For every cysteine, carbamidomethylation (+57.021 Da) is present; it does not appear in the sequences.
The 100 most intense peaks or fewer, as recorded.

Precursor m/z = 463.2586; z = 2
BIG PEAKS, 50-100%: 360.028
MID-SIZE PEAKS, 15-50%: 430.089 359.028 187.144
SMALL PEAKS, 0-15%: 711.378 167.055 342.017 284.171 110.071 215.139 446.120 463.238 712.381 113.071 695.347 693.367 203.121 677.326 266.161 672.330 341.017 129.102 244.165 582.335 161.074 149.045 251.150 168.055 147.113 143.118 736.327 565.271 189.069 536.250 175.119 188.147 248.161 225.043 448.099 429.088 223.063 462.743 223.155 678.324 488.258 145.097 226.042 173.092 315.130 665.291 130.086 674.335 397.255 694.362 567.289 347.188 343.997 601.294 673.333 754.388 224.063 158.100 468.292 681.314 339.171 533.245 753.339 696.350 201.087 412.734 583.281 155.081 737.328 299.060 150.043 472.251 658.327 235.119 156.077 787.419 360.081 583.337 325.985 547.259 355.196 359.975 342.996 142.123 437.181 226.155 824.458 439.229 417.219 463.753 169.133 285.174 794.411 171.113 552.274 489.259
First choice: TIENAIHK
Match confidence: 99%
Mods: none; Theoretical neutral mass: 924.5029 Da; Bond coverage: 7 of 7; Source protein: Ribosome recycling factor domain (A0A0F7SI28); Taxon: Phaffia rhodozyma; Order not fixed by the main ion series: none
Fragment ions:
147.113,y1+
284.171,y2+
397.255,y3+
468.292,y4+
582.335,y5+
711.378,y6+
824.458,y7+
412.734,y7++
215.139,b2+
129.102,y1-H2O+
130.086,y1-NH3+
266.161,y2-H2O+
693.367,y6-H2O+
347.188,y6-H2O++
187.144,a2+
315.130,internal ENA
110.071,Imm-H
188.147,a2+ isotope
285.174,y2+ isotope
583.337,y5+ isotope
712.381,y6+ isotope

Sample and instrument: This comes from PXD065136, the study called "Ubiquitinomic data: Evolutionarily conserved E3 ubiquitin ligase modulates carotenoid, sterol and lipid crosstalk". The sample was prepared from Phaffia rhodozyma. The sample: strain: CBS 6938; genotype: wild type; material: cells; time: 12 h culture; extract: K-ε-GG ubiquitin remnant peptide enrichment. Enzymatic digestion was performed using trypsin. The measurements used Q Exactive HF-X as the mass spectrometer and HCD for fragmentation.